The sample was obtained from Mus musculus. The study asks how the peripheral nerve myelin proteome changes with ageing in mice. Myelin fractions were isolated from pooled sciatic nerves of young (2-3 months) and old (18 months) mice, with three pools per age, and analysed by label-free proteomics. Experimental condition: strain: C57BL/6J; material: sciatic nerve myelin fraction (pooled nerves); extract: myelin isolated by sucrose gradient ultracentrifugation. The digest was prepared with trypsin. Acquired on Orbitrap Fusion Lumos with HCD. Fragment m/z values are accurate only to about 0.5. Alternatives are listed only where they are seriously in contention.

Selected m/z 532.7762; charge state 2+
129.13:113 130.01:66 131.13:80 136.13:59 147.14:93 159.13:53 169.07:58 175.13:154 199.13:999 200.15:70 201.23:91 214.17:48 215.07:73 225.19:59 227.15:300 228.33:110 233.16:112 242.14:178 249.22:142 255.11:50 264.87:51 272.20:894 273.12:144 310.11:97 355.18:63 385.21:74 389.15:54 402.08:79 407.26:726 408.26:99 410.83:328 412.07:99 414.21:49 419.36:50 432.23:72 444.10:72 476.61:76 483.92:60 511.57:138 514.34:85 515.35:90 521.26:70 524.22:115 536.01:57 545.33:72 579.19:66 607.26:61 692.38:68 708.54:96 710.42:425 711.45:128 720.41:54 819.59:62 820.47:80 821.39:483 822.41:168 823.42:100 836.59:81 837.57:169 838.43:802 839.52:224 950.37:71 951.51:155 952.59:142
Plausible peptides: {"LLQCAEPYK": "99%"}
Mods: none
Calculated monoisotopic mass: 1063.5372 Da
Precursor error: +0.6 ppm
From protein: Periaxin (Prx, O55103)
Protein positions: 83-91
Protein's organism: Mus musculus
Precursor neutral mass: 1063.538 Da
Order not fixed by the main ion series: A5-E6
Identified fragments:
ion	m/z
y1-H2O	129.13
imm. Y	136.13
y1	147.14
a2	199.13
b2	227.15
y2	310.11
b3	355.18
y3	407.26
y3 iso1	408.26
y7-H2O(2+)	410.83
y5	607.26
y6-H2O	692.38
y6	710.42
y6 iso1	711.45
y7-H2O	820.47
y7-NH3	821.39
y7-NH3 iso1	822.41
y7	838.43
y7 iso1	839.52
y8	951.51